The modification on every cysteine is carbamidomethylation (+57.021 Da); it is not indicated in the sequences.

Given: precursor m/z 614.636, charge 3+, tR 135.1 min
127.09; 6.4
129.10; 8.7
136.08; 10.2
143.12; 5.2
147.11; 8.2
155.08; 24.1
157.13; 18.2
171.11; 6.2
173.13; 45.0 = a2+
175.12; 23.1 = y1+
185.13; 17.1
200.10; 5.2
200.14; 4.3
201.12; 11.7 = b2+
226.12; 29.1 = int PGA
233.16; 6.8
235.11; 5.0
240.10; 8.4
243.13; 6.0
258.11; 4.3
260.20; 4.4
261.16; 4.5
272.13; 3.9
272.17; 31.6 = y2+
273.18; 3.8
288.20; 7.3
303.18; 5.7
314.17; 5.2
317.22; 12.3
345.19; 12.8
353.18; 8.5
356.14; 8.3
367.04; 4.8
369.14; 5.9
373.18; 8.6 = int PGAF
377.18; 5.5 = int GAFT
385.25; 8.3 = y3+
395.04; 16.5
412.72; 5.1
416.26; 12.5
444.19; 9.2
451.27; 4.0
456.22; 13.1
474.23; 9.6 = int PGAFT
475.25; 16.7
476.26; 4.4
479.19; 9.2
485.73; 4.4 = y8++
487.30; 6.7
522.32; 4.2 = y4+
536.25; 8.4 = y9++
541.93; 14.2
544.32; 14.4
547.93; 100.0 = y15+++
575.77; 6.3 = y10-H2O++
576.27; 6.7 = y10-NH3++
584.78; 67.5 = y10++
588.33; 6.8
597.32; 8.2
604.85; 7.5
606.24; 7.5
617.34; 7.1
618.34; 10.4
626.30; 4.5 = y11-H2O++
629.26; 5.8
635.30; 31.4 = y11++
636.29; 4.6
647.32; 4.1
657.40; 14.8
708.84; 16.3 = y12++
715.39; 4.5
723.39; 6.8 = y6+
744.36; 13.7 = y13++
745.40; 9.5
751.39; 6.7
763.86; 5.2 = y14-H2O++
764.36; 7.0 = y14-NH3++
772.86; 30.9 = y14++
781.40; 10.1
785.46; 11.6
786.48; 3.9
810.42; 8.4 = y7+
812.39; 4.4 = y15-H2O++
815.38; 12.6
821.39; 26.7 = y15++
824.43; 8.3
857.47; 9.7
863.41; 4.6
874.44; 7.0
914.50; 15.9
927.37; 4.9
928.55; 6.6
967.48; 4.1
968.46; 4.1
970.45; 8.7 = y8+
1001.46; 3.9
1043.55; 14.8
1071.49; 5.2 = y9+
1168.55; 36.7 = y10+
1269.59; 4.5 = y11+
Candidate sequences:
1. SLPGAFTPTCSSNHLPR (prob. 0.99)
Molecular formula: C79H124N24O25S
Calculated monoisotopic mass: 1840.8890 Da
Bonds covered: 14 of 16
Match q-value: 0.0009
Neutral mass: 1840.886 Da
Cleavage: one end was not made by the enzyme
Residues the ladder does not order: S1-L2, S12-N13

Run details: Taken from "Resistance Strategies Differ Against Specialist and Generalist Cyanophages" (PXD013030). The peptides result from digestion with trypsin. The instrument was Q Exactive, and the fragmentation method was HCD.